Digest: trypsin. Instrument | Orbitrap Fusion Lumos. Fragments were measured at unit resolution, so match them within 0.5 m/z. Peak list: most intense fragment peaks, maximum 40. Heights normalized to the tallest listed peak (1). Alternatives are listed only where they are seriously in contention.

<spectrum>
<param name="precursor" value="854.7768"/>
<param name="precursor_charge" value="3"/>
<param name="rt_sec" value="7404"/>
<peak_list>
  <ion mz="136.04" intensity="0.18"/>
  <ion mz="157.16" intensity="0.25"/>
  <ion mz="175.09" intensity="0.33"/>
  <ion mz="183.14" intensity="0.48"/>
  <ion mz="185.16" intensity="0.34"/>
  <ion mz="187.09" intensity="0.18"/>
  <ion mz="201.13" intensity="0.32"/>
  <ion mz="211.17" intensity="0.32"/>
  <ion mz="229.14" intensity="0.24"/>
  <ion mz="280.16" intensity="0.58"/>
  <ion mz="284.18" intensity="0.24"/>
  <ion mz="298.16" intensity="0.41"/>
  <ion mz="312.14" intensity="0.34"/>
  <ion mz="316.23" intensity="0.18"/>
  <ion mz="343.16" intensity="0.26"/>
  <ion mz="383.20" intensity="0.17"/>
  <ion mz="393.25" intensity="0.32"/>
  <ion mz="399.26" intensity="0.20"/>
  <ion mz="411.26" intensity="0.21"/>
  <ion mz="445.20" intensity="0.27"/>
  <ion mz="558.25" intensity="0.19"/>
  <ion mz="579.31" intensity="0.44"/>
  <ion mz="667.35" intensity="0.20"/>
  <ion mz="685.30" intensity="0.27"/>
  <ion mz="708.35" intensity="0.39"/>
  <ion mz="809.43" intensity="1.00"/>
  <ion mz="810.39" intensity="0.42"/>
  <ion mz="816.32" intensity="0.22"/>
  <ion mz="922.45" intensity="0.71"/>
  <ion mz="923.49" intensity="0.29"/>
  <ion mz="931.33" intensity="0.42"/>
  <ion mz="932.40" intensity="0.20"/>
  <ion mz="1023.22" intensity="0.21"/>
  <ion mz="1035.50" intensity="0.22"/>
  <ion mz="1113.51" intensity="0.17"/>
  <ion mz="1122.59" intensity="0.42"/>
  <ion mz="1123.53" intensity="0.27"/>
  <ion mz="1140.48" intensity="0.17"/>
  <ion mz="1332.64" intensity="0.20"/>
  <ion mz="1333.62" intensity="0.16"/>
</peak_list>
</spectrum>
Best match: [+26.0157]-WTSQSSLDLGEPLSLITESVFAR
Match confidence: favoured, 70%
Other contenders: another sequence or form (outside chance, 30%)
Identified fragments: 809.43 [y(7)], 922.45 [y(8)], 579.31 [y(5)], 931.33 [b(8)], 810.39 [y(7) isotope], 1122.59 [y(10)], 708.35 [y(6)], 185.16 [a(1)], 175.09 [y(1)], 201.13 [b(3)^2], 393.25 [y(3)], 923.49 [y(8) isotope], 1123.53 [y(10) isotope], 685.30 [b(6)-18], 157.16 [y(1)-18], 229.14 [y(2)-17], 1035.50 [y(9)], 816.32 [b(7) or y(15)^2], 932.40 [b(8) isotope], 667.35 [y(12)^2], 1332.64 [y(12)], 383.20 [b(3)-18], 1333.62 [y(12) isotope]